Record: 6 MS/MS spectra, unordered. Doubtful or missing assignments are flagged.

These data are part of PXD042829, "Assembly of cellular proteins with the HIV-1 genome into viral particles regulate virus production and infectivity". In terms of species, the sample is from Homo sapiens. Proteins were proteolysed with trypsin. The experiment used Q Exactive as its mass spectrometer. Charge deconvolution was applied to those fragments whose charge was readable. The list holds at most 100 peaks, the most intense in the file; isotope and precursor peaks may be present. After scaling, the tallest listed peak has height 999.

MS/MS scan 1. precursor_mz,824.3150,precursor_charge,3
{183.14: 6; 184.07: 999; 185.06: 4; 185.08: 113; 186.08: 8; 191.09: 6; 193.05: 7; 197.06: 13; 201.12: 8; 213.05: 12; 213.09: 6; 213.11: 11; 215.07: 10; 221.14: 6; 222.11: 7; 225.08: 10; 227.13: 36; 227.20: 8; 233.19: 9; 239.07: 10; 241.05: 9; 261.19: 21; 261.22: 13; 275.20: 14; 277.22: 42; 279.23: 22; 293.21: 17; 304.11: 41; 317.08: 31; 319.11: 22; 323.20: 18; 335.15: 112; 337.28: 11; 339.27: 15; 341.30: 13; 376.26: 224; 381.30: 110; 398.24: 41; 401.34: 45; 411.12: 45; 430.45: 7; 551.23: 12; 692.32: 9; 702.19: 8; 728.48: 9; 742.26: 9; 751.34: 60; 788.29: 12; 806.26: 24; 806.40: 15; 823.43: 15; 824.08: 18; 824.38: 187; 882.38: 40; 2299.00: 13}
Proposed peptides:
1. HNDMHYEC[Carbamidomethyl]M[Oxidation]TPC[Carbamidomethyl]QVTSDSDK: tentative
2. HNDM[Oxidation]HYEC[Carbamidomethyl]MTPC[Carbamidomethyl]QVTSDSDK: doubtful
Measured neutral mass: 2469.923 Da
Peak assignments for the leading candidate:
y5 551.23
y7 +VT 751.34
b3²⁺ +HND 184.07
int VT 201.12

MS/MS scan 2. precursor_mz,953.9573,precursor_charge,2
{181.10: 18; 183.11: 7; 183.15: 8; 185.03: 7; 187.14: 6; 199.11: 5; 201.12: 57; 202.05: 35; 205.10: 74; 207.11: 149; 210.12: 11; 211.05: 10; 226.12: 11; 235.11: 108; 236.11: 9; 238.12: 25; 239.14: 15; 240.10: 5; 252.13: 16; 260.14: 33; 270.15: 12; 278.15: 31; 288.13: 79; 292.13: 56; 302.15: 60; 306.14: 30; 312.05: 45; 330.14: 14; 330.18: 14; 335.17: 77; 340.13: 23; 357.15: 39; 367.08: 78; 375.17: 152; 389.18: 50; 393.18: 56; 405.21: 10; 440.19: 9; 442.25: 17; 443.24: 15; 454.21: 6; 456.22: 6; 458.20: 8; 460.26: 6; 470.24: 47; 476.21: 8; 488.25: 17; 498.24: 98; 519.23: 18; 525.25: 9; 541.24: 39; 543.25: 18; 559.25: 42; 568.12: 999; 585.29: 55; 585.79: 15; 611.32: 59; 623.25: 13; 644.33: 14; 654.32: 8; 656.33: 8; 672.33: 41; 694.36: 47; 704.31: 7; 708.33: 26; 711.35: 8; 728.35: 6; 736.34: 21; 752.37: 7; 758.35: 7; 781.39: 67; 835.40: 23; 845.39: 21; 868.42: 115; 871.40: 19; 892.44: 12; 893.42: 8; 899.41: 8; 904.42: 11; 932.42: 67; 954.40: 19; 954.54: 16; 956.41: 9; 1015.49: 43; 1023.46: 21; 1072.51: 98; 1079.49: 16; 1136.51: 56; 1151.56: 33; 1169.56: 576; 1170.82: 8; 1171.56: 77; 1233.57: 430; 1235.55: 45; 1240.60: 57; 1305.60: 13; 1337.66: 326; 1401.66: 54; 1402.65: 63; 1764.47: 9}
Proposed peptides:
1. ISFGTPAPGFSSM[Oxidation]LYGMK: confident
Source protein: Helicase MOV-10 (MOV10, Q9HCE1); Measured neutral mass: 1905.900 Da
Peak assignments:
y2 +MK 278.15
y3 +G 335.17
y4 +Y 498.24
y5 +L 611.32
y6 +M[Oxidation] 758.35
y7 +S 845.39
y8 +S 932.42
y9 +F 1079.49
y10 +G 1136.51
y11 +P 1233.57
y13 +PA 1401.66
b2 +IS 201.12
b4 +FG 405.21
y6-CH4SO 694.36
y7-CH4SO 781.39
y8-CH4SO 868.42
y9-CH4SO 1015.49
y10-CH4SO 1072.51
y11-CH4SO 1169.56
y12-CH4SO 1240.60
y13-CH4SO 1337.66
b2-H2O 183.11
b3-H2O 330.18
b5-H2O 488.25
b7-H2O 656.33
int APG 226.12
int TPA-H2O 252.13
int TPA 270.15
int FGT-H2O 288.13
int SFG 292.13
int PGF 302.15
int FGT 306.14
int PGFS 389.18
int SFGT 393.18
int PAPGF 470.24
int PGFSSM[Oxidation] 623.25

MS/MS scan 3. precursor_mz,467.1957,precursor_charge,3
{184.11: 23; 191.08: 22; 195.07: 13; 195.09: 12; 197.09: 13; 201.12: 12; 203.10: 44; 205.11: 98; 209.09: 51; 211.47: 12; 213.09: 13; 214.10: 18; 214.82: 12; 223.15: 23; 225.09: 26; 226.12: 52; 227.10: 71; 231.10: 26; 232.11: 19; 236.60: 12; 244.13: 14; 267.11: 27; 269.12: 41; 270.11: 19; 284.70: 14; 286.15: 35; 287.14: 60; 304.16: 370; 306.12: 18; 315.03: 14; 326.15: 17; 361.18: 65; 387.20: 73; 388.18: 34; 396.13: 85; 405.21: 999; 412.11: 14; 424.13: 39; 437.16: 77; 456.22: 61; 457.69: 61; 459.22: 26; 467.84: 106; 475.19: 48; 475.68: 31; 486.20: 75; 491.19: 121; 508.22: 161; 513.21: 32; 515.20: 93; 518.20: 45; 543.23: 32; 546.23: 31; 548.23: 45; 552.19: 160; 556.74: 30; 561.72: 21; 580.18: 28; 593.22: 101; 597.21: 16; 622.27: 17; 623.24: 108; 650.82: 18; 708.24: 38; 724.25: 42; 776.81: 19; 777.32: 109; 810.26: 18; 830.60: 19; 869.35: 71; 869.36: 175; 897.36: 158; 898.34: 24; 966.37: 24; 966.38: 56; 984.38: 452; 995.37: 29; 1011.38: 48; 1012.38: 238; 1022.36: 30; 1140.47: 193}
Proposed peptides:
1. GGAEQFM[Oxidation]EETER: tentative
Measured neutral mass: 1398.565 Da
Peak assignments:
y2 +ER 304.16
y3 +T 405.21
y8²⁺ 543.23
b9 995.37
y2-H2O 286.15
y2-NH3 287.14
y3-H2O 387.20
y3-NH3 388.18

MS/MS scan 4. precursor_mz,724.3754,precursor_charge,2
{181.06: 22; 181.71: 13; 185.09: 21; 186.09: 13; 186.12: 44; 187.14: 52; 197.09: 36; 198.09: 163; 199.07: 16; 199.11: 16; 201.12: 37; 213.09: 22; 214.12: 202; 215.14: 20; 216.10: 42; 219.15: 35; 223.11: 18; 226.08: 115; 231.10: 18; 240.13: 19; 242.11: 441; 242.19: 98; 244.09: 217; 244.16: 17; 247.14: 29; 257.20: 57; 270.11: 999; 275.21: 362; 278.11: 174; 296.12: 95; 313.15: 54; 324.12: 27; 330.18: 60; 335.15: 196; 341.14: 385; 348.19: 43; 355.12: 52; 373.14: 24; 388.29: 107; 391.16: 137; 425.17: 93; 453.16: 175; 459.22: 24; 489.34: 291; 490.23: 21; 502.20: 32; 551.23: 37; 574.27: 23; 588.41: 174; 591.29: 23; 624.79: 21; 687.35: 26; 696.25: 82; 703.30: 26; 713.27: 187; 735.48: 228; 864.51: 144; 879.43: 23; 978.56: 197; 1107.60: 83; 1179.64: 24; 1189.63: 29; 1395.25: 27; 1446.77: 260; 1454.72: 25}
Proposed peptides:
1. DPGAEDKFIQISK: leaning
Measured neutral mass: 1446.736 Da
Peak assignments:
y8 978.56
y9 +E 1107.60
b2 +DP 213.09
b3 +G 270.11
b4 +A 341.14
a2 185.09
a3 242.11
a4 313.15
int GAED 373.14

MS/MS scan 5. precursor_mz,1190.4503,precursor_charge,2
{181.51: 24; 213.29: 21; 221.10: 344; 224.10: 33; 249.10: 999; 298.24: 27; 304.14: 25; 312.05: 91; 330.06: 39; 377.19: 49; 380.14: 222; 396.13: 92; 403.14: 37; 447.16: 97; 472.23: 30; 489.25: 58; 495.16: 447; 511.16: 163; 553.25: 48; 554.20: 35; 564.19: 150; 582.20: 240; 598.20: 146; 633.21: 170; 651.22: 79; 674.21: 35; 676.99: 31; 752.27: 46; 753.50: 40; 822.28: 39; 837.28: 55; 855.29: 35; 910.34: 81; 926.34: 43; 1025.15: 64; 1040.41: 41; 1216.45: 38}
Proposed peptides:
1. [Gln->pyro-Glu]-QHMDSSTSAASSSNYC[Carbamidomethyl]NQM[Oxidation]M[Oxidation]K: tentative
2. [Gln->pyro-Glu]-QHM[Oxidation]DSSTSAASSSNYC[Carbamidomethyl]NQMM[Oxidation]K: doubtful
3. [Gln->pyro-Glu]-QHM[Oxidation]DSSTSAASSSNYC[Carbamidomethyl]NQM[Oxidation]MK: doubtful
Measured neutral mass: 2378.886 Da
Peak assignments for the leading candidate:
b2 +[Gln->pyro-Glu]-QH 249.10
b3 +M 380.14
b4 +D 495.16
b5 +S 582.20
y3-CH4SO 377.19
b5-H2O 564.19
b6-H2O 651.22
b7-H2O 752.27
b9-H2O 910.34
a2 221.10
int C[Carbamidomethyl]NQ 403.14

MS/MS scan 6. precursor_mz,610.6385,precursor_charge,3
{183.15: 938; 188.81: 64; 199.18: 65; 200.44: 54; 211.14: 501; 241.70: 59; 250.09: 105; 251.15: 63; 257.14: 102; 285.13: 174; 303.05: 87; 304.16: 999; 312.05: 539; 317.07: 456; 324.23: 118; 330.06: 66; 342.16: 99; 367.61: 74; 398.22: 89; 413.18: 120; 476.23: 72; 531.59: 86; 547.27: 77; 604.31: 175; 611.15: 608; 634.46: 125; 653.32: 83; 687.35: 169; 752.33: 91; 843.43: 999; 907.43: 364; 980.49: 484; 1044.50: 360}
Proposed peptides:
1. [Gln->pyro-Glu]-QGFPIIFHGVM[Oxidation]GKDER: fairly confident
Source protein: Helicase MOV-10 (MOV10, Q9HCE1); Measured neutral mass: 1828.894 Da
Peak assignments:
y2 +ER 304.16
y4 +KD 547.27
y5 +G 604.31
y8 +GVM[Oxidation] 907.43
y9 +H 1044.50
b4 413.18
b9 980.49
y8-CH4SO 843.43
int FHG 342.16
int IFH 398.22